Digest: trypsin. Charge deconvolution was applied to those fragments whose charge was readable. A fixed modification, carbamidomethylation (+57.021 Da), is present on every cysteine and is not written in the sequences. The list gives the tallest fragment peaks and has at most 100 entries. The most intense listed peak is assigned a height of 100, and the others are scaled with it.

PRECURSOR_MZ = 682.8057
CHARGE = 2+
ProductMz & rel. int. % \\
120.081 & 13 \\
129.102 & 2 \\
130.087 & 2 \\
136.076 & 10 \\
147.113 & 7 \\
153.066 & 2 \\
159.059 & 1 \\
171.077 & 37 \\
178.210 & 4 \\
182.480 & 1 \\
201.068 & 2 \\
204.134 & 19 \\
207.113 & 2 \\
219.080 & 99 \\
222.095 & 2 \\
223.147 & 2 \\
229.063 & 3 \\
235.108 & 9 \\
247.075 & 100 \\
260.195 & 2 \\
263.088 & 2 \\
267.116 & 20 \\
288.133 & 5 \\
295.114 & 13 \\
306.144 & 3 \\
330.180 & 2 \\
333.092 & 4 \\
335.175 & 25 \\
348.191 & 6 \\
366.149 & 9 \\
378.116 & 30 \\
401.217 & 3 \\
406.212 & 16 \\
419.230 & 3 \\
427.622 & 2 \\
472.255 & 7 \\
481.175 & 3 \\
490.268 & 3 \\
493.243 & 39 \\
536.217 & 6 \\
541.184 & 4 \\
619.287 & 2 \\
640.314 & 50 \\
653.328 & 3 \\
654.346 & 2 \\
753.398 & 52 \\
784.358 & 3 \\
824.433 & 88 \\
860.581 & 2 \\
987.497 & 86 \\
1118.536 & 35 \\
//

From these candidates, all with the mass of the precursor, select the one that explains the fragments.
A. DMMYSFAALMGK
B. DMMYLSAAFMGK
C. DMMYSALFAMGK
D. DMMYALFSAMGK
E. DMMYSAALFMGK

D. How many b and y ions does each candidate match? 9 for A, 9 for B, 10 for C, 13 for D and 9 for E.

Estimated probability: 0.99
Fragment assignments: y1+ (147.11), y2+ (204.13), y3+ (335.18), y4+ (406.21), y5+ (493.24), y6+ (640.31), y7+ (753.40), y8+ (824.43), y9+ (987.50), y10+ (1118.54), b2+ (247.08), b3+ (378.12), b4+ (541.18), y1-H2O+ (129.10), y1-NH3+ (130.09), b2-H2O+ (229.06), a2+ (219.08), internal YA-CO (207.11), internal YA (235.11), internal MM (263.09), internal MY-CO (267.12), internal FSA-H2O (288.13), internal MY (295.11), internal FSA (306.14), internal YAL (348.19), internal MYA (366.15), internal ALFS (419.23), imm F (120.08), imm Y (136.08)